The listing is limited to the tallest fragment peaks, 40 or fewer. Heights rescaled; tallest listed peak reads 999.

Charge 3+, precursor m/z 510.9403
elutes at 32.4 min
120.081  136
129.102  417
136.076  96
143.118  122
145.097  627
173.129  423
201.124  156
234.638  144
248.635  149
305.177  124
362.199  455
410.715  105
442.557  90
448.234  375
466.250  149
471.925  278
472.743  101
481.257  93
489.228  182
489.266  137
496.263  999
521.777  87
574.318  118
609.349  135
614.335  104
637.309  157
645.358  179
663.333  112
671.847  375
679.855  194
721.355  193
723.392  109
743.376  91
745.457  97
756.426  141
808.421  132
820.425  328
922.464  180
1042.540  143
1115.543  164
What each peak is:
| m/z | ion |
|---|---|
| 496.263 | b4+ |
| 362.199 | b6++ |
| 671.847 | b12++ |
| 922.464 | y9+ |
| 645.358 | y7+ |
| 248.635 | b4++ |
| 1042.540 | b9+ |
| 489.266 | y5+ |
| 609.349 | b5+ |
| 808.421 | y8+ |
| 305.177 | b5++ |
| 663.333 | b12-NH3++ |
| 723.392 | b6+ |
| 614.335 | b11++ |
| 136.076 | imm(Y) |
| 521.777 | b9++ |
Best hit: TRTHINYGVKGDVA
Posterior probability: 0.99
Mods: none; Error: +2.6 ppm; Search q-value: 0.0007; Protein: Trifunctional enzyme subunit alpha, mitochondrial (HADHA, P40939); Protein positions: 37-50; Measured neutral mass: 1529.799 Da

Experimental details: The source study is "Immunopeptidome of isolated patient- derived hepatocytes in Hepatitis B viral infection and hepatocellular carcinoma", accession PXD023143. In terms of species, the sample is from Homo sapiens. Recorded for this sample: extract: HLA-I bound peptides (immunoprecipitation). Protease: none. The peptide ions were fragmented by HCD; the mass spectrometer was Orbitrap Fusion Lumos.